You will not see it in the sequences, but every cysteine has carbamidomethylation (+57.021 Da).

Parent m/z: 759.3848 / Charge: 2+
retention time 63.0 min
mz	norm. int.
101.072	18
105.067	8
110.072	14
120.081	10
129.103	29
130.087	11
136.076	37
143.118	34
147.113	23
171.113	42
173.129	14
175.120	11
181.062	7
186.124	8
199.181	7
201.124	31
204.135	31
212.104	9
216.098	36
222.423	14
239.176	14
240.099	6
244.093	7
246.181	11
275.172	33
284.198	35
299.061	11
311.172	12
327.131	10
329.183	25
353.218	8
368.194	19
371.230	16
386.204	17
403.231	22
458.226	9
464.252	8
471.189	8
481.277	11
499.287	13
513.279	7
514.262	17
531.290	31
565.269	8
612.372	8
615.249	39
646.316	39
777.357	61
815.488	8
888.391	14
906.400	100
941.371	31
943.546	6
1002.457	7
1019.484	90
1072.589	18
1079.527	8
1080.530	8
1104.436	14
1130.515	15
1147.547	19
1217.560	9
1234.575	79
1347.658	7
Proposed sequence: GLISQLEMDQQAGK (almost certain)
Modified residues: none
Molecular formula: C63H108N18O23S
Monoisotopic mass: 1516.7555 Da
Intensity explained: 74%
Residues whose order the peaks leave open: G1-L2
Annotation: 147.113 is y1 | 204.135 is y2 | 275.172 is y3 | 403.231 is y4 | 531.290 is y5 | 646.316 is y6 | 777.357 is y7 | 906.400 is y8 | 1019.484 is y9 | 1147.547 is y10 | 1234.575 is y11 | 1347.658 is y12 | 171.113 is b2 | 284.198 is b3 | 371.230 is b4 | 499.287 is b5 | 612.372 is b6 | 129.103 is y1-H2O | 130.087 is y1-NH3 | 186.124 is y2-H2O | 386.204 is y4-NH3 | 514.262 is y5-NH3 | 888.391 is y8-H2O | 1002.457 is y9-NH3 | 1130.515 is y10-NH3 | 565.269 is y10-H2O++ | 1217.560 is y11-NH3 | 353.218 is b4-H2O | 481.277 is b5-H2O | 143.118 is a2 | 173.129 is internal IS-CO | 201.124 is internal IS | 216.098 is internal SQ | 244.093 is internal DQ | 311.172 is internal ISQ-H2O | 329.183 is internal ISQ | 458.226 is internal SQLE | 101.072 is Imm-Q

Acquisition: The sample comes from Homo sapiens. The sample: material: kidney tissue; method: LC-MS/MS, Q Exactive HF. These are HCD spectra.